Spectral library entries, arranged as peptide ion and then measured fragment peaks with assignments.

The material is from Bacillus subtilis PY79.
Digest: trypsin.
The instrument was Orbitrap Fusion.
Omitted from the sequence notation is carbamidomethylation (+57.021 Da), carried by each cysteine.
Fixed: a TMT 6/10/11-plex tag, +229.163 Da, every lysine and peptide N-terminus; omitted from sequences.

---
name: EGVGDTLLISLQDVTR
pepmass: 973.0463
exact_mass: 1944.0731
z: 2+
productMz: [110.071, 120.081, 136.076, 169.134, 173.129, 175.119, 176.160, 188.160, 201.124, 230.171, 244.094, 248.182, 259.141, 259.268, 276.167, 315.178, 331.219, 357.178, 359.214, 375.236, 376.277, 388.241, 416.236, 433.299, 444.211, 467.154, 485.164, 487.310, 490.264, 515.304, 532.368, 538.192, 556.202, 572.326, 615.368, 645.452, 687.353, 732.446, 760.405, 770.391, 788.402, 818.438, 819.386, 857.460, 873.490, 883.474, 901.486, 931.522, 959.566, 964.543, 1014.570, 1044.607, 1047.498, 1111.495, 1127.651, 1157.690, 1196.673, 1214.697, 1258.739, 1430.786, 1431.789, 1587.878, 1770.940, 1787.952]
int: [0.036, 0.022, 0.060, 0.023, 0.025, 0.143, 0.054, 0.051, 0.031, 0.339, 0.051, 0.022, 0.045, 1.000, 0.035, 0.031, 0.114, 0.023, 0.144, 0.231, 0.103, 0.026, 0.162, 0.041, 0.034, 0.094, 0.028, 0.126, 0.039, 0.086, 0.039, 0.066, 0.036, 0.038, 0.024, 0.025, 0.267, 0.028, 0.026, 0.043, 0.191, 0.074, 0.037, 0.022, 0.064, 0.063, 0.248, 0.051, 0.029, 0.034, 0.211, 0.054, 0.042, 0.061, 0.058, 0.035, 0.044, 0.042, 0.130, 0.040, 0.049, 0.083, 0.030, 0.163]
ion: [null, null, null, null, "int IS-28", "y(1)", null, null, "int IS", "whole tag", "int QD", null, "y(2)-17", null, "y(2)", null, "a(1)", "int LQD", "b(1)", "y(3)", null, "a(2)", "b(2)", null, "int SLQD", null, null, "a(3)", "y(4)", "b(3)", null, null, null, "b(4)", null, null, "b(5)", null, "a(6)", "b(6)-18", "b(6)", "y(7)", null, null, "a(7)", "b(7)-18", "b(7)", "y(8)", null, null, "b(8)", "y(9)", null, null, "b(9)", "y(10)", "b(10)-18", "b(10)", "y(11)", "y(13)", "y(13) isotope", null, null, null]
ID confidence: 0.99